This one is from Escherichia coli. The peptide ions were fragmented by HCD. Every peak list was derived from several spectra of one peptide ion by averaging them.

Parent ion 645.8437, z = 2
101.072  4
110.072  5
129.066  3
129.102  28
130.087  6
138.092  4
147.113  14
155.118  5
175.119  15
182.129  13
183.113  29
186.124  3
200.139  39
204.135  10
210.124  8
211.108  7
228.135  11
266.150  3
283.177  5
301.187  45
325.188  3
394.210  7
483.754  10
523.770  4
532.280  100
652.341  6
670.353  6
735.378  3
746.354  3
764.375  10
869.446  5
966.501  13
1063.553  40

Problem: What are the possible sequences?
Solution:
1. QVPPAQSGPQPGK (very strong)

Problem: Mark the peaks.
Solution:
147.113,y1
204.135,y2
301.187,y3
670.353,y7
869.446,y9
966.501,y10
483.754,y10^2+
1063.553,y11
532.280,y11^2+
228.135,b2
325.188,b3
129.102,y1-H2O
130.087,y1-NH3
186.124,y2-H2O
283.177,y3-H2O
652.341,y7-H2O
523.770,y11-NH3^2+
210.124,b2-H2O
211.108,b2-NH3
101.072,a1
200.139,a2
266.150,internal PPA
394.210,internal PPAQ

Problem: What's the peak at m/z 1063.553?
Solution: mz=1063.553; ion=y11; description=the last 11 residues (PPAQSGPQPGK), charge 1+

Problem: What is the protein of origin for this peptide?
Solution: N-acetylmuramoyl-L-alanine amidase AmiC (amiC, P63883), residues 169 to 181.